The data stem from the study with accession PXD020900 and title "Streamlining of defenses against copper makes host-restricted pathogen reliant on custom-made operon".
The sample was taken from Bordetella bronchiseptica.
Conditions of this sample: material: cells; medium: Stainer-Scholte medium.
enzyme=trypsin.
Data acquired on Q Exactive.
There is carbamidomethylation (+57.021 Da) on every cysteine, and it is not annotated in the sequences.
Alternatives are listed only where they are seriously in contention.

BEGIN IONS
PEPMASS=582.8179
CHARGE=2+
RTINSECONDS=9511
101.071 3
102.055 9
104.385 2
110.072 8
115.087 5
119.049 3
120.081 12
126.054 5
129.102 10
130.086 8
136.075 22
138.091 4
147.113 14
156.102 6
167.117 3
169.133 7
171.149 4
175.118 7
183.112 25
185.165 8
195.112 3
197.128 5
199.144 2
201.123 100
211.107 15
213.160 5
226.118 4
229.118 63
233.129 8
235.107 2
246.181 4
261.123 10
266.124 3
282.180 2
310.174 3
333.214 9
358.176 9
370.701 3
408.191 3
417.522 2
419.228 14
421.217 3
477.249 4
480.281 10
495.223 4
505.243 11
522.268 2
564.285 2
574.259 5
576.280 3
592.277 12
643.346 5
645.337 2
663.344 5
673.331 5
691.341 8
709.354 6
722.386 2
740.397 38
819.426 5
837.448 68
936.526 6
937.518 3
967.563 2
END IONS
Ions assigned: 147.113 -> y1 +K | 246.181 -> y2 +V | 333.214 -> y3 +S | 480.281 -> y4 +F | 643.346 -> y5 +Y | 740.397 -> y6 +P | 370.701 -> y6^2 | 837.448 -> y7 +P | 419.228 -> y7^2 | 936.526 -> y8 +V | 229.118 -> b2 +EV | 129.102 -> y1-H2O | 130.086 -> y1-NH3 | 722.386 -> y6-H2O | 211.107 -> b2-H2O | 310.174 -> b3-H2O | 102.055 -> a1 | 201.123 -> a2 | 167.117 -> internal-PP-CO | 169.133 -> internal-VP-CO | 171.149 -> internal-VV-CO | 195.112 -> internal-PP | 197.128 -> internal-VP | 199.144 -> internal-VV | 233.129 -> internal-PY-CO | 235.107 -> internal-FS | 261.123 -> internal-PY | 358.176 -> internal-PPY | 408.191 -> internal-PYF | 495.223 -> internal-PYFS | 505.243 -> internal-PPYF | 592.277 -> internal-PPYFS | 691.341 -> internal-PPYFSV | 120.081 -> Imm-F | 136.075 -> Imm-Y
Best candidate: EVVPPYFSVK
P(correct): 0.99
Calculated mass: 1163.6227 Da
Error: -1.2 ppm
Share of listed intensity explained: 78%
Protein's organism: Bordetella bronchiseptica
Measured neutral mass: 1163.621 Da